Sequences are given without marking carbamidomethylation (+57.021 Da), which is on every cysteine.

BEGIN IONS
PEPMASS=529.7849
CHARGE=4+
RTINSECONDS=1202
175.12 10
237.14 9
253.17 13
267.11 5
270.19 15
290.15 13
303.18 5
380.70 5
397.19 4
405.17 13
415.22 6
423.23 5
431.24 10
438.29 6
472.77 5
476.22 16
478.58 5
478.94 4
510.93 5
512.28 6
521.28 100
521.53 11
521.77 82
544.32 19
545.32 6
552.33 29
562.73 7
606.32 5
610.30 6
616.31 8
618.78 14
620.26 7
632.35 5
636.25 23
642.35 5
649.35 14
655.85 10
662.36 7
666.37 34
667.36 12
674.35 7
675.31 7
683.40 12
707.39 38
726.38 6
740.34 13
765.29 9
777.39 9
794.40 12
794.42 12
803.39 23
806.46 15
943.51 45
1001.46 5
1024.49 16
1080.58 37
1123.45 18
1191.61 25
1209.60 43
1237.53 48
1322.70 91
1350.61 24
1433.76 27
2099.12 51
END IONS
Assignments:
y1 +R: 175.12
y2 +Q: 303.18
y3 +Q: 431.24
y4 +L: 544.32
y5 +Y: 707.39
y6 +V: 806.46
y7 +H: 943.51
y8 +H: 1080.58
y9 +E: 1209.60
y10 +I: 1322.70
y15^3: 616.31
b2 +IR: 270.19
b4 +PA: 438.29
b5 +N: 552.33
b6 +N: 666.37
b7 +Q: 794.42
b11^2: 655.85
y9-H2O: 1191.61
y11-NH3: 1433.76
b2-NH3: 253.17
b6-NH3: 649.35
b7-NH3: 777.39
PANN internal: 397.19
Proposed peptides: {"IRPANNQIEHHVYLQQR": "secure, 99%"}
Elemental formula: C92H146N32O26
Calculated mass: 2115.1086 Da
Precursor mass error: +0.9 ppm
Intensity explained: 45%
Bond coverage: 14 of 16
Protein: LD24679p (Ar5, Q9VHX4)
Protein positions: 180-196
Taxon: Drosophila melanogaster
Neutral mass: 2115.110 Da
Order taken from the database: I1-R2, P3-A4
Probable co-eluting peptide: VHKECCHGDLLECADDR (4+, m/z 529.23): b2 237.14, y2 290.15, y3 405.17, y4 476.22, y6 765.29, b9 1123.45

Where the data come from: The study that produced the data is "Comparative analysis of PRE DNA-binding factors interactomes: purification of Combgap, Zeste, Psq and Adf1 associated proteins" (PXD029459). The sample comes from Drosophila melanogaster. Sample details: strain: S2 cells; material: nuclear extract; extract: immunoprecipitation eluate. Proteins were proteolysed with trypsin. MS/MS acquired on Orbitrap Fusion Lumos.